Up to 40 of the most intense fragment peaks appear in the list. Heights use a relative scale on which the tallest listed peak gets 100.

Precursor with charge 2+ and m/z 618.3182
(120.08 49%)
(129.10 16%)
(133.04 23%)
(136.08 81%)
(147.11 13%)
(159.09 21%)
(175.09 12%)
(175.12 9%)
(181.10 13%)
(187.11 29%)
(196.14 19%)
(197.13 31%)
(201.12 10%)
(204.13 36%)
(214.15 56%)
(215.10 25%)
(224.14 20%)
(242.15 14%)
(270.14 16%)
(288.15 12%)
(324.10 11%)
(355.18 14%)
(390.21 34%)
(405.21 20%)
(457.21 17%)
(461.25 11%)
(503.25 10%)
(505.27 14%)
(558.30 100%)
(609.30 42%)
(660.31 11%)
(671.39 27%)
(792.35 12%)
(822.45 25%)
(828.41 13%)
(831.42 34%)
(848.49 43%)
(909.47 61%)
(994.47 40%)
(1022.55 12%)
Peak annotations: y(1) (147.11), y(2) (204.13), y(3) (390.21), y(4) (461.25), y(5) (558.30), y(6) (671.39), y(7) (831.42), y(8) (994.47), b(2) (242.15), b(3) (405.21), y(1)-H2O (129.10), y(2)-NH3 (187.11), b(2)-H2O (224.14), b(5)-H2O (660.31), b(7)-H2O (828.41), a(2) (214.15), precursor-H2O 2+ (609.30), internal-YC[Carbamidomethyl] (324.10), internal-PAW (355.18), imm C(cam) (133.04), imm Y (136.08), imm W (159.09)
Candidate peptides:
* QLYC[Carbamidomethyl]LPAWGK (prob. 0.99)
Theoretical neutral mass: 1234.6169 Da | Matched intensity: 63% | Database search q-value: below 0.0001 | Organism: Caenorhabditis elegans | Observed mass: 1234.622 Da | Residues whose order the peaks leave open: Q1-L2

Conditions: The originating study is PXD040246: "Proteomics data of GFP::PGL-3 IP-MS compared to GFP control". The sample analysed here came from Caenorhabditis elegans. The protease here was trypsin. Mass spectrometer: Orbitrap Exploris 480. Fragmentation method: HCD.